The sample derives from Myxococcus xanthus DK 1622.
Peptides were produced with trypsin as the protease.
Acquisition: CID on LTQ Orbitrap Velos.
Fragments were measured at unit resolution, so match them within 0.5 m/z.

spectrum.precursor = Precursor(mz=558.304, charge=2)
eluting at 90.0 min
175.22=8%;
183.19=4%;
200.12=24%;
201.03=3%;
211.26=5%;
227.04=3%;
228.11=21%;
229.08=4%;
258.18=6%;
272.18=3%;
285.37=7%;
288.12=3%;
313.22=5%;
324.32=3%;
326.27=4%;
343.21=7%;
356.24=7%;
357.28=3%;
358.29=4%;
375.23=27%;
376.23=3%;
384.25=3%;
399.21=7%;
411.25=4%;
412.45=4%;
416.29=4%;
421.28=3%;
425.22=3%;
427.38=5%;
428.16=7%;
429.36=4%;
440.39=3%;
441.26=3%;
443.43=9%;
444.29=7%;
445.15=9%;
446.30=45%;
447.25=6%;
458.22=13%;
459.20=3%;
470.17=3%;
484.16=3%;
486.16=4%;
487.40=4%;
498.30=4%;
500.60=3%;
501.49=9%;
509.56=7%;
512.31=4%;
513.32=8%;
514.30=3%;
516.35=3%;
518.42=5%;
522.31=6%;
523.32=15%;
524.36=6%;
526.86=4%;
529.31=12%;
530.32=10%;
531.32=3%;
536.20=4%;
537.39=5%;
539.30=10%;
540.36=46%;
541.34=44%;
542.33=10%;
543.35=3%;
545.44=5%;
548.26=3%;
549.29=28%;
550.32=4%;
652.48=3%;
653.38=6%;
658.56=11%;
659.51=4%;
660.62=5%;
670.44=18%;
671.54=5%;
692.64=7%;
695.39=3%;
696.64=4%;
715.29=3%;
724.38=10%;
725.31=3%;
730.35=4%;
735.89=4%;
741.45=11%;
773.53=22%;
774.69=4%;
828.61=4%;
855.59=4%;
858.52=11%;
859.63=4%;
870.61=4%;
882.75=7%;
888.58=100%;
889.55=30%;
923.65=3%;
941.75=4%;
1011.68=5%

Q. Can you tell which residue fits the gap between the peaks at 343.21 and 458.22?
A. The separation is 115.01, consistent with aspartate (D) at residue mass 115.03.

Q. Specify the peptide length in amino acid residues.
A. Residue count: 10.

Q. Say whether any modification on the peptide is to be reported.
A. No, none to report.

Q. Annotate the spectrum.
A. 175.22: y1; 375.23: y3; 446.30: y4; 658.56: y6; 773.53: y7; 888.58: y8; 445.15: y8^2; 501.49: y9^2; 228.11: b2; 343.21: b3; 458.22: b4; 670.44: b6; 741.45: b7; 358.29: y3-17; 870.61: y8-18; 211.26: b2-17; 326.27: b3-17; 441.26: b4-17; 539.30: b5-18; 540.36: b5-17; 652.48: b6-18; 653.38: b6-17; 724.38: b7-17; 923.65: b9-18; 200.12: a2; 529.31: a5; 549.29: precursor-18^2; 376.23: y3 13C; 447.25: y4 13C; 459.20: b4 13C; 659.51: y6 13C; 671.54: b6 13C; 725.31: b7-17 13C; 774.69: y7 13C; 889.55: y8 13C

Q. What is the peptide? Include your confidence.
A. NLDDVLASLR 99%

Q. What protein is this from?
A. Co-chaperone DjlA N-terminal domain-containing protein (MXAN_5979, Q1CZQ9), residues 73 to 82.